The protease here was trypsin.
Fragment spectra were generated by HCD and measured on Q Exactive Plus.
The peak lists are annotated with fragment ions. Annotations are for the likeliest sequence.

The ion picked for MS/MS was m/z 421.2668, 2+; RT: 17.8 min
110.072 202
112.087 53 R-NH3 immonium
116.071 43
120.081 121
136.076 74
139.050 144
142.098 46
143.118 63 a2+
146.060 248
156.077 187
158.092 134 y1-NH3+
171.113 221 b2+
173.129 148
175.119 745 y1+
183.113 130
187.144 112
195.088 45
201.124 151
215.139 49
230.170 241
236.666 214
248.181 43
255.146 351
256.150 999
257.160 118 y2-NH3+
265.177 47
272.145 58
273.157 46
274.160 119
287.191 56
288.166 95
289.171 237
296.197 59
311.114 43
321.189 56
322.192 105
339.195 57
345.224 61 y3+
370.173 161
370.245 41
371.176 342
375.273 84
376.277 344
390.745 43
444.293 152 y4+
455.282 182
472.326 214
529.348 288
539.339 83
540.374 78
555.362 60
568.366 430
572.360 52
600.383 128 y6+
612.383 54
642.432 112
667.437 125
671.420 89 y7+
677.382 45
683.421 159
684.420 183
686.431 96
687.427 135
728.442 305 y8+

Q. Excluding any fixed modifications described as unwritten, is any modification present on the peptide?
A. No modification to report.

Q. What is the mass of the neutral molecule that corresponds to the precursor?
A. 840.519 Da, found by subtracting 1.00728 from the m/z and multiplying the difference by 2.

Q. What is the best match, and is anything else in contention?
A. IGAGVVAVR
Posterior probability: 0.99

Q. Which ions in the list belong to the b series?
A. b2.

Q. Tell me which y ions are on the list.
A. y1, y3, y4, y6, y7 and y8.

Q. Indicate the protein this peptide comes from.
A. Flavodoxin family protein (DQK91_06290, A0A6P1ZI48), residues 118 to 126.